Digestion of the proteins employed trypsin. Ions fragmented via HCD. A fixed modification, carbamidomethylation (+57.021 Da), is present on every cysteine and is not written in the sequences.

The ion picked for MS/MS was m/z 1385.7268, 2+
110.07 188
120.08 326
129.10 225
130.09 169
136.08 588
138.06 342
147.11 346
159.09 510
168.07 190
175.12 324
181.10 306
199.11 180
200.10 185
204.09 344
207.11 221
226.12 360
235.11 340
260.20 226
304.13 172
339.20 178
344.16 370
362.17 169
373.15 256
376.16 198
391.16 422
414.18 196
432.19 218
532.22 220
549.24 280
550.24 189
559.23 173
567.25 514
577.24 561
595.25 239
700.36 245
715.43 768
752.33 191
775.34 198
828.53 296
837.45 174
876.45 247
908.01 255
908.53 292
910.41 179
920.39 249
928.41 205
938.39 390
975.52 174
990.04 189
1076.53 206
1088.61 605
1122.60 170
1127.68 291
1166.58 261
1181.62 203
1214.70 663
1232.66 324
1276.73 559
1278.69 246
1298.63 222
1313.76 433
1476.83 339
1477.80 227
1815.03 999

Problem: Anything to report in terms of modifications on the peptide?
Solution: No.

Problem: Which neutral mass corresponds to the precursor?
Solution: 2769.439 Da, calculated as (m/z − 1.00728) × 2.

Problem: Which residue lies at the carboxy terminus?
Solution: Lysine, K.

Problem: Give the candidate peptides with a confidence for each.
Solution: AYSSWPTYPQLYVSGELIGGLDIIK
P(correct): 99%
Could also be: none found

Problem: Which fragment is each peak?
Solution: {"y17": 1815.03, "y7": 715.43, "y12": 1214.70, "y20++": 1088.61, "Imm-Y": 136.08, "b5-H2O": 577.24, "a5": 567.25, "Imm-W": 159.09, "y13": 1313.76, "b4-H2O": 391.16, "b8-H2O": 938.39, "PTY-H2O internal": 344.16, "PQ internal": 226.12, "y1": 147.11, "b2": 235.11, "y14": 1476.83, "PT-H2O internal": 181.10, "y8": 828.53, "y11": 1127.68, "y17++": 908.01, "b5": 595.25, "y2": 260.20, "y1-H2O": 129.10, "a2": 207.11, "y21++": 1181.62, "b7-H2O": 775.34, "PT internal": 199.11, "PQL internal": 339.20, "b3-H2O": 304.13, "y1-NH3": 130.09, "PTY internal": 362.17}

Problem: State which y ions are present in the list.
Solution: y1, y2, y7, y8, y11, y12, y13, y14, y17, y20 and y21.

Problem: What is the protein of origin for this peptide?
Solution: Glutaredoxin-3 (GLRX3, O76003), residues 193 to 217.

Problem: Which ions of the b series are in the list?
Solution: b2 and b5.

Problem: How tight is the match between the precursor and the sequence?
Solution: Error in ppm: +4.5 (calculated m/z 1385.7205).